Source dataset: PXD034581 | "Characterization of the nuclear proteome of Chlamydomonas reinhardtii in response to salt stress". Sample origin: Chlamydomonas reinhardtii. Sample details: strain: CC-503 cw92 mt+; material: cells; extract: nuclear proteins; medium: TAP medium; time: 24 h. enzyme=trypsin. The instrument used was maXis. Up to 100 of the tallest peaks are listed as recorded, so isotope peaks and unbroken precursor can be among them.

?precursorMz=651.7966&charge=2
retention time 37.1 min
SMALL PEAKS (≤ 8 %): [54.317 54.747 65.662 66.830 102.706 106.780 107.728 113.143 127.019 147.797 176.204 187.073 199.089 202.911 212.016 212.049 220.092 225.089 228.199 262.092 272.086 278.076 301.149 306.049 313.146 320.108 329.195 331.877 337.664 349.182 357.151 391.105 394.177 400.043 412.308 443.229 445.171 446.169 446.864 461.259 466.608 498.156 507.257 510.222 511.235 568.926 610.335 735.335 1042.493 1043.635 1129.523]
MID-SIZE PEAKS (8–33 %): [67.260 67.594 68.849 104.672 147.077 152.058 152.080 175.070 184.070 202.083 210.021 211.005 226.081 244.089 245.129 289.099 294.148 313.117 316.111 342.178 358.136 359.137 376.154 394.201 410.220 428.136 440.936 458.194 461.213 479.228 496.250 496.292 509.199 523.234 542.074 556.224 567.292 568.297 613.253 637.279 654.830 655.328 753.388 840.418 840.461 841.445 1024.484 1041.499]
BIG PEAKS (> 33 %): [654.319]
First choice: SSSNSSVSASFSR (secure)
Mods: none | Calculated mass: 1301.5848 Da | Mass error: -4.7 ppm | Share of listed intensity explained: 30% | Cleavages seen: 7 of 12 | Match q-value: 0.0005 | Measured neutral mass: 1301.579 Da
Fragment matches: 496.250 (y4+), 567.292 (y5+ +A), 654.319 (y6+ +S), 753.388 (y7+ +V), 840.418 (y8+ +S), 1041.499 (y10+ +NS), 175.070 (b2+ +SS), 479.228 (y4-NH3+), 244.089 (b3-H2O+), 358.136 (b4-H2O+), 445.171 (b5-H2O+), 147.077 (a2+), 568.297 (y5+ isotope), 655.328 (y6+ isotope), 1042.493 (y10+ isotope)